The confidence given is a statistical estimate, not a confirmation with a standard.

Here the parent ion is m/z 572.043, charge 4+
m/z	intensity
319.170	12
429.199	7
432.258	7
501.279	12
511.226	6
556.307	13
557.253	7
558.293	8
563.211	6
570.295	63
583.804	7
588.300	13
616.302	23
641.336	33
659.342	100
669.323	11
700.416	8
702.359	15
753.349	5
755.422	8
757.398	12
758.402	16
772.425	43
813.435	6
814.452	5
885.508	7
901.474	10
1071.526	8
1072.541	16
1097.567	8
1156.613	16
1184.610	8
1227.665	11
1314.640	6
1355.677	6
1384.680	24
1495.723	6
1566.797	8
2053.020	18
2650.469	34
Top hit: KQADLEKEELAEELASS(-18.01)LSGR
Confidence: likely, 75%
Alternatives: KQADLEKEELAEELAS(-18.01)SLSGR (unlikely, 15%)
The peaks do not settle the modification site.
Protein's organism: Mus musculus
Precursor neutral mass: 2284.143 Da
Peaks accounted for (first sequence):
| m/z | ion |
|---|---|
| 319.170 | y3 |
| 432.258 | y4 |
| 501.279 | y5 |
| 556.307 | b5 |
| 570.295 | y6-H2O |
| 583.804 | b10-H2O++ |
| 588.300 | y6 |
| 641.336 | y7-H2O |
| 659.342 | y7 |
| 772.425 | y8 |
| 813.435 | b7 |
| 901.474 | y9 |
| 1071.526 | b9 |
| 1156.613 | a10 |
| 1184.610 | b10 |
| 1384.680 | b12 |
| 1495.723 | b13-H2O |

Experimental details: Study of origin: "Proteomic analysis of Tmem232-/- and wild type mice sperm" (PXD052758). Biological source: Mus musculus. Sample conditions: material: sperm from caudal epididymis; time: 8 weeks old; multiplexed genotypes: Tmem232 knockout and wild type. Proteins were cut into peptides with trypsin. Mass spectrometer: timsTOF Pro. Peaks come from MaxQuant's processed lists, in which most multiply charged fragments are given as 1+.